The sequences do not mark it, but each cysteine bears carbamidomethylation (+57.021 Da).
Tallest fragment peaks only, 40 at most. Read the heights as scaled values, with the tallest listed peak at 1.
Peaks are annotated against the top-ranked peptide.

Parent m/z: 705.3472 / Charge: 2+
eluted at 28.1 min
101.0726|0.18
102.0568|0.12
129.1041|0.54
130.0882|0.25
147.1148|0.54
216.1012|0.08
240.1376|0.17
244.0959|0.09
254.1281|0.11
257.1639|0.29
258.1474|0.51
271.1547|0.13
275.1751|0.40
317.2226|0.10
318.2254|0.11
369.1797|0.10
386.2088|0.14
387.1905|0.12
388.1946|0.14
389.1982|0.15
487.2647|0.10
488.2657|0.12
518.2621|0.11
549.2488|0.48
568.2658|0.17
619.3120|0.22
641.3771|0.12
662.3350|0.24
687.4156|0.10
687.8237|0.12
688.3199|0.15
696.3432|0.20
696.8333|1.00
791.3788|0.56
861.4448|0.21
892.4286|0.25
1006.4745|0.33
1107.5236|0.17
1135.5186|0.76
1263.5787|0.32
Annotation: 696.8333 precursor-NH3^2+, 1135.5186 b9, 791.3788 b6, 129.1041 y1-H2O, 147.1148 y1, 258.1474 y2-NH3, 549.2488 b4, 275.1751 y2, 1006.4745 b8, 1263.5787 b10, 257.1639 y2-H2O, 130.0882 y1-NH3, 892.4286 b7, 662.3350 b5, 619.3120 y5, 861.4448 y7, 696.3432 precursor-H2O^2+, 101.0726 Imm-Q, 1107.5236 a9, 568.2658 b9^2+, 386.2088 y3-H2O, 271.1547 b2, 102.0568 Imm-E, 387.1905 y3-NH3, 254.1281 b2-NH3, 518.2621 y4, 244.0959 NE internal, 216.1012 TN internal
Assignment: NRYDLETNEQK
Confidence: 0.99
PTMs: none
Formula: C58H92N18O23
Theoretical neutral mass: 1408.6583 Da
Error: +15.3 ppm
Share of listed intensity explained: 85%
Bonds covered: 8 of 10
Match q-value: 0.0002
From protein: Chromosome partition protein Smc (smc, A0AAW9JV18)
Protein positions: 465-475
Organism: Carnobacterium maltaromaticum

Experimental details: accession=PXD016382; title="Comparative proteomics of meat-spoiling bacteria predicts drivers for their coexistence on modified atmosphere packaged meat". The sample: material: bacterial cells; medium: meat simulation medium; time: exponential growth phase. Digestion was done with trypsin. Mass spectrometer: Q Exactive HF-X. Fragmentation method: HCD.